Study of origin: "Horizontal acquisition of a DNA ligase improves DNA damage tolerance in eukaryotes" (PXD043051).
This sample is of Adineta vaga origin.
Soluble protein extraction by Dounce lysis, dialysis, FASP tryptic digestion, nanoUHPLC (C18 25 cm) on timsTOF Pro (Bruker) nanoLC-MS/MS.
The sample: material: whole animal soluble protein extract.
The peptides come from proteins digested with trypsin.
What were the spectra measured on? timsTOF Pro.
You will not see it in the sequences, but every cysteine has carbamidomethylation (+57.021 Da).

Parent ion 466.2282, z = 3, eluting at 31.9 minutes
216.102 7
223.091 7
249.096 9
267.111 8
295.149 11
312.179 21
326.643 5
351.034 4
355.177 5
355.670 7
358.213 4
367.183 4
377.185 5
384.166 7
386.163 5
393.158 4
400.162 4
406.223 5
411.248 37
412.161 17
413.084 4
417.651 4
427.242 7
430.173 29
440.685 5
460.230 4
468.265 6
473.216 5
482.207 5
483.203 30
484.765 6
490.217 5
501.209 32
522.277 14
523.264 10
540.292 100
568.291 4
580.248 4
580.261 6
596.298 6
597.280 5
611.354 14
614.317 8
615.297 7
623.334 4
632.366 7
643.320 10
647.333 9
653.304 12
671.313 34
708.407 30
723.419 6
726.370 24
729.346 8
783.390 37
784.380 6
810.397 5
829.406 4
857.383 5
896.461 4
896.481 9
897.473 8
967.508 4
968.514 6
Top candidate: EHYALGWEVHR [99%]
Formula: C64H89N19O17 | Precursor error: -4.0 ppm | Share of listed intensity explained: 65% | Backbone bonds with an ion: 8 of 10 | Neutral mass: 1395.663 Da
Ion assignments: 312.179 y2+; 411.248 y3+; 540.292 y4+; 726.370 y5+; 783.390 y6+; 896.481 y7+; 967.508 y8+; 267.111 b2+; 430.173 b3+; 501.209 b4+; 671.313 b6+; 857.383 b7+; 295.149 y2-NH3+; 522.277 y4-H2O+; 523.264 y4-NH3+; 355.177 y5-NH3++; 249.096 b2-H2O+; 412.161 b3-H2O+; 483.203 b4-H2O+; 653.304 b6-H2O+; 473.216 a4+; 643.320 a6+; 829.406 a7+; 460.230 precursor-H2O+++